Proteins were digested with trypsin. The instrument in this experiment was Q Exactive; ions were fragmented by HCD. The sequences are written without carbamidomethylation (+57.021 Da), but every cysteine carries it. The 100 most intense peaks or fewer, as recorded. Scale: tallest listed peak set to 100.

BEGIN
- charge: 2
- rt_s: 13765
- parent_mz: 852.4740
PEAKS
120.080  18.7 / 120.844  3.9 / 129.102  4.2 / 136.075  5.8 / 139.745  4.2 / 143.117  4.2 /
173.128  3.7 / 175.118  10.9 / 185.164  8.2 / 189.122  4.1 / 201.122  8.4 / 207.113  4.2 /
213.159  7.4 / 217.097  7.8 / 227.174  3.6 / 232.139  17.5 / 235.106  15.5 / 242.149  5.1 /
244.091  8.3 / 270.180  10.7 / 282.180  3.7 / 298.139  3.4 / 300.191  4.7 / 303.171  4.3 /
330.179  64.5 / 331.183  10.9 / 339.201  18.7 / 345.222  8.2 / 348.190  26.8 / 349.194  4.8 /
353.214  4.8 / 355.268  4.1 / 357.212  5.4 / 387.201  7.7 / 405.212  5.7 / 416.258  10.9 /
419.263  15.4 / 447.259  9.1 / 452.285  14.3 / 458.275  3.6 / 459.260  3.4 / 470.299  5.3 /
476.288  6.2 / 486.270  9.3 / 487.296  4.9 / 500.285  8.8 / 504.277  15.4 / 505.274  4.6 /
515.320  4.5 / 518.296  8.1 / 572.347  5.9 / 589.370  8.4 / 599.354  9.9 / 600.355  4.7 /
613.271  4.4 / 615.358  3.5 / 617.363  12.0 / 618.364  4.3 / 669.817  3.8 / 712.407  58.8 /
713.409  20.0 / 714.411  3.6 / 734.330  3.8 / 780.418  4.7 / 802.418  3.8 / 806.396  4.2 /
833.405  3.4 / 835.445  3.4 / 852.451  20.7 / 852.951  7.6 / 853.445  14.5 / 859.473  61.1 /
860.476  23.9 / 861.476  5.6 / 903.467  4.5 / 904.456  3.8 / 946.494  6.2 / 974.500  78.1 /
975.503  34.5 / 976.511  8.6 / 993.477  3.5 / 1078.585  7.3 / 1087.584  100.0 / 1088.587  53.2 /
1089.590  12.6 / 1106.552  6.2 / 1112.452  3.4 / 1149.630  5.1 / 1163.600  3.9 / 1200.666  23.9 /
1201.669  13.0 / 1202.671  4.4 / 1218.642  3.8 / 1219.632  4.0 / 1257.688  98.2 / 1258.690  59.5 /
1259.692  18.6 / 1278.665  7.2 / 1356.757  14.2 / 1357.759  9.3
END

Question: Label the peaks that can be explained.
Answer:
  175.118 y_1 +R
  232.139 y_2 +G
  345.222 y_3 +I
  416.258 y_4 +A
  487.296 y_5 +A
  615.358 y_6 +Q
  712.407 y_7 +P
  859.473 y_8 +F
  974.500 y_9 +D
  1087.584 y_10 +I
  1200.666 y_11 +I
  1257.688 y_12 +G
  1356.757 y_13 +V
  235.106 b_2 +FS
  348.190 b_3 +L
  447.259 b_4 +V
  504.277 b_5 +G
  617.363 b_6 +I
  217.097 b_2-H2O
  330.179 b_3-H2O
  486.270 b_5-H2O
  599.354 b_6-H2O
  207.113 a_2
  419.263 a_4
  589.370 a_6
  173.128 int(SL-CO)
  185.164 int(LV-CO)
  201.122 int(SL)
  213.159 int(LV)
  227.174 int(II)
  242.149 int(AIG)
  270.180 int(LVG)
  282.180 int(SLV-H2O)
  300.191 int(SLV)
  357.212 int(SLVG)
  120.080 imm(F)
  331.183 b_3-H2O isotope
  349.194 b_3 isotope
  600.355 b_6-H2O isotope
  618.364 b_6 isotope
  713.409 y_7 isotope
  714.411 y_7 2nd isotope
  860.476 y_8 isotope
  861.476 y_8 2nd isotope
  975.503 y_9 isotope
  976.511 y_9 2nd isotope
  1088.587 y_10 isotope
  1089.590 y_10 2nd isotope
  1201.669 y_11 isotope
  1202.671 y_11 2nd isotope
  1258.690 y_12 isotope
  1259.692 y_12 2nd isotope
  1357.759 y_13 isotope

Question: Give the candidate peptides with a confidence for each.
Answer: FSLVGIIDFPQAAIGR
How sure: 0.99